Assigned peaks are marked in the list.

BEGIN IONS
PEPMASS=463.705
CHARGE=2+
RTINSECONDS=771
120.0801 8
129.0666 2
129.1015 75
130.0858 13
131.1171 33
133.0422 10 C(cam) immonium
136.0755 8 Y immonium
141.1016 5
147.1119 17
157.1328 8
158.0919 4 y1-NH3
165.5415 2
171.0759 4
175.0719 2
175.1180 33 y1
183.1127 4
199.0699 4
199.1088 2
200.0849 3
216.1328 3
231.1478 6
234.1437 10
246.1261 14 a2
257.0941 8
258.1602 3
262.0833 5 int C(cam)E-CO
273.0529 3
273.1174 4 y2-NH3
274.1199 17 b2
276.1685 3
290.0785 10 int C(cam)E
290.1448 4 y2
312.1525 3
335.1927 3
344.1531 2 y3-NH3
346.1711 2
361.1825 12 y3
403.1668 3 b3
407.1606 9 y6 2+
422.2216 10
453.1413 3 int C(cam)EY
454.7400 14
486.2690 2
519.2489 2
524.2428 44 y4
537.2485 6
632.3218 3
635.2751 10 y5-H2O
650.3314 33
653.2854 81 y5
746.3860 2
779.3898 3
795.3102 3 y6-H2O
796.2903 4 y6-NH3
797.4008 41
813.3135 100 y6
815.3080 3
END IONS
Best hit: IC(cam)EYADR [99%]
Modified residues: carbamidomethylation on C2 | Elemental formula: C38H59N11O14S | Monoisotopic mass: 925.3964 Da | Backbone bonds with an ion: 6 of 6 | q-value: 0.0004 | From protein: Vinculin (deb-1, P19826) | Protein's organism: Caenorhabditis elegans | Precursor neutral mass: 925.395 Da | Residues whose order the peaks leave open: none

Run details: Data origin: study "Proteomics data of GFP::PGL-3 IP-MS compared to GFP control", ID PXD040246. Biological source: Caenorhabditis elegans. Experimental condition: material: embryos; treatment: heat stress (26 °C); extract: GFP-Trap immunoprecipitation. The proteins had been digested by trypsin. Measured on Orbitrap Exploris 480 (HCD).